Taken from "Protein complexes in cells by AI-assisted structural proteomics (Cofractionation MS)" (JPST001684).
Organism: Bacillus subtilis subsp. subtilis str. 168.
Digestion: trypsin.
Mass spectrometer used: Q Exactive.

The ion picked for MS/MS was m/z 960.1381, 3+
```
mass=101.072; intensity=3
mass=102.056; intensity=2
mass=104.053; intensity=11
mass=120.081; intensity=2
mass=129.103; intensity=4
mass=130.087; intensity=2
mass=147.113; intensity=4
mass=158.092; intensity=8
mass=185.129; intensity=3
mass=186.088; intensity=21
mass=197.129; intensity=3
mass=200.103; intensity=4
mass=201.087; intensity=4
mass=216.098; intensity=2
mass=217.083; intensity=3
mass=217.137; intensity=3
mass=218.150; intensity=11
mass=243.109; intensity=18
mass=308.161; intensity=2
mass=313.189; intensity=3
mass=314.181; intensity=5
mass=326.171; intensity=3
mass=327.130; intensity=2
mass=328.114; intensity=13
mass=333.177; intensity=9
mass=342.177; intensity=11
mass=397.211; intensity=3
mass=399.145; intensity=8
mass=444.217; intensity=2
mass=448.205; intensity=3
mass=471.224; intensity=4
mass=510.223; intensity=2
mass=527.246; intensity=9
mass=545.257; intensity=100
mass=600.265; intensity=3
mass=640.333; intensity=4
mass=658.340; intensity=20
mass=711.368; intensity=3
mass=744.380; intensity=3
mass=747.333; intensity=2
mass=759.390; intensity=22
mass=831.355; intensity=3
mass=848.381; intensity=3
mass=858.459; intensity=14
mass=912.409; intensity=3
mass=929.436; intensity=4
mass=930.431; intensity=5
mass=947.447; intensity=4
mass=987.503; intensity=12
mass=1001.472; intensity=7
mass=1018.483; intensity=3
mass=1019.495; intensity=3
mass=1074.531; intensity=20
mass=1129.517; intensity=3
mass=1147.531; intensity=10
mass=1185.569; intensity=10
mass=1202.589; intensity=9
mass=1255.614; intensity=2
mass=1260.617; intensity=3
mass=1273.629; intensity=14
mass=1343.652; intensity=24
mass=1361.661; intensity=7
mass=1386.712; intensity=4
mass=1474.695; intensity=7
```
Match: NAGVEEFTVAELTMLAQSEVTLPDDAK (99%)
Cleavages seen: 25 of 26; Taxon: Bacillus subtilis; Residues whose order the peaks leave open: N1-A2
Fragment assignments:
mz,ion
545.26,y5
1343.65,b13-18
759.39,y7
186.09,b2
1074.53,y10
658.34,y6
243.11,b3
1273.63,y12
858.46,y8
328.11,int. PDD
987.50,y9
218.15,y2
342.18,b4
104.05,Imm-M
1185.57,y11-17
1147.53,b11
527.25,y5-18
333.18,y3
1202.59,y11
158.09,a2
1361.66,b13
1474.70,b14-18
930.43,b9-17
314.18,a4
129.10,y1-18
201.09,int. AE
200.10,int. AQ
147.11,y1
947.45,b9
640.33,y6-18
929.44,b9-18
471.22,b5
1386.71,y13
1019.50,b10+i
185.13,int. LA
1018.48,b10
217.08,int. SE
831.36,b8-17
448.21,y4
326.17,int. LPD
600.27,b6
848.38,b8
313.19,int. LAQ
1129.52,b11-18
101.07,Imm-Q
1260.62,b12
747.33,b7
102.06,Imm-E
1255.61,y12-18
216.10,int. QS
120.08,Imm-F
130.09,y1-17